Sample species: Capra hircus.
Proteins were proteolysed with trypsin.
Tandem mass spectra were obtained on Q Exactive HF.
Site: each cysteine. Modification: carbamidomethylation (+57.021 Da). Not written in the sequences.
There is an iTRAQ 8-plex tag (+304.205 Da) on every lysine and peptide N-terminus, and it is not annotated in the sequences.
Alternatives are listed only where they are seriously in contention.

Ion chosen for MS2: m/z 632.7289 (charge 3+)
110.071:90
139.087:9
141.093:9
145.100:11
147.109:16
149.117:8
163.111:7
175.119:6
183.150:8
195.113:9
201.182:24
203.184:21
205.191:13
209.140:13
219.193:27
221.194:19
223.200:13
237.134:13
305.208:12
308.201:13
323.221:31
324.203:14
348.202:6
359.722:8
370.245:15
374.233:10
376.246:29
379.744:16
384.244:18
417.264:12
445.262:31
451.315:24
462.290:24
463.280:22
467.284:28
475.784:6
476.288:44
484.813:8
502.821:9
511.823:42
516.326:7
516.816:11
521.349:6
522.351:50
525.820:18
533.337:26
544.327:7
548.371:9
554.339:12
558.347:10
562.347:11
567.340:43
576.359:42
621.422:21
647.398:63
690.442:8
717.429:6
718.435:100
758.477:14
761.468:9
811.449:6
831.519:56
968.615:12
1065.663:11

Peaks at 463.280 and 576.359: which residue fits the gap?
A difference of 113.079 is observed; it matches leucine or isoleucine (L/I), residue mass 113.084.

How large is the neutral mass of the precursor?
Multiplying (m/z − 1.00728) by 3 gives a neutral mass of 1895.165 Da.

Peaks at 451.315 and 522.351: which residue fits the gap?
For a gap of 71.036, the match is alanine (A), with residue mass 71.037.

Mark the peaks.
110.07 -> imm H; 195.11 -> internal-PP; 209.14 -> internal-HV-CO; 237.13 -> internal-HV; 305.21 -> tag ion; 348.20 -> internal-PLH; 376.25 -> b1; 379.74 -> y4^2; 445.26 -> b2-H2O; 451.32 -> y1; 463.28 -> b2; 484.81 -> y6^2; 522.35 -> y2; 533.34 -> y7^2; 548.37 -> a3; 558.35 -> b3-H2O; 576.36 -> b3; 621.42 -> y3; 647.40 -> b4; 690.44 -> a5; 718.44 -> b5; 758.48 -> y4; 831.52 -> b6; 968.62 -> y6; 1065.66 -> y7

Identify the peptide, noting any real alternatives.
{"ASLAALPPLHVAK": "very high, 99%"}

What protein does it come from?
Dynactin subunit 1 (DCTN1, A0A8C2REF9), residues 1121 to 1133.

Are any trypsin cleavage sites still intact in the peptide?
No missed cleavages.